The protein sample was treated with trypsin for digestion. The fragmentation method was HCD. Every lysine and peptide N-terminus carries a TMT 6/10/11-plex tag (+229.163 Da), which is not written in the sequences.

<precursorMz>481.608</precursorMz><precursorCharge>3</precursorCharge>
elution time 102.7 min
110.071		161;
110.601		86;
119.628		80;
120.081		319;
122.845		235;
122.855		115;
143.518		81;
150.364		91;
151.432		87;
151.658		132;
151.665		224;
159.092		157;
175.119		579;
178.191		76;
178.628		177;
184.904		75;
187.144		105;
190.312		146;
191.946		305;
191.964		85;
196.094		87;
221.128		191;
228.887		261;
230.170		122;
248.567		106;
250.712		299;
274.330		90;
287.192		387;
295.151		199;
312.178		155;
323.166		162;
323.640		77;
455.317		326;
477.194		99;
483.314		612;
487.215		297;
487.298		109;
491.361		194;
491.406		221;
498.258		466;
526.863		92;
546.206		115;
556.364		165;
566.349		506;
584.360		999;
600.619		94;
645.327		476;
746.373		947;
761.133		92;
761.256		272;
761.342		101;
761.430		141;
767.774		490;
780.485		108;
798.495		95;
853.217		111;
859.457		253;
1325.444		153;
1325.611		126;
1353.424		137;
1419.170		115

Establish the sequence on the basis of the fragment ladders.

For precursor m/z 481.608 and charge 3+: neutral mass 1441.802 Da.

y series, read from the C-terminus, starting from water plus a proton (19.018):
y1 175.119: +156.101 = R
y2 312.178: +137.059 = H
y3 498.258: +186.080 = W
y4 645.327: +147.069 = F
y5 746.373: +101.046 = T
y6 859.457: +113.084 = L/I
Taking the last y ion from MH+ leaves 583.35 = an unassigned stretch

Here is the b series, read from the N-terminus and starting from a proton (1.007):
b1 287.192: +286.185 = G with the terminal +229.16
b3 483.314: +196.122 = a mass that would fit P + V
b4 584.360: +101.046 = T
b6 798.495: +214.135 = a mass that would fit L/I + T

Together the steps give G{196.122}TLTFWHR, with each open stretch written as its mass. I and L are not distinguished.

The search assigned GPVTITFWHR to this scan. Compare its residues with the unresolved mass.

- PV: calculated 196.121, observed 196.122
Whole peptide: calculated 1441.803 Da, measured 1441.802.

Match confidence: very strong
Marked peaks:
  110.071 immonium H
  120.081 immonium F
  159.092 immonium W
  175.119 y1+
  230.170 cleaved tag
  287.192 b1+
  295.151 y2-NH3+
  312.178 y2+
  323.166 y4++
  455.317 a3+
  483.314 b3+
  498.258 y3+
  556.364 a4+
  566.349 b4-H2O+
  584.360 b4+
  645.327 y4+
  746.373 y5+
  780.485 b6-H2O+
  798.495 b6+
  859.457 y6+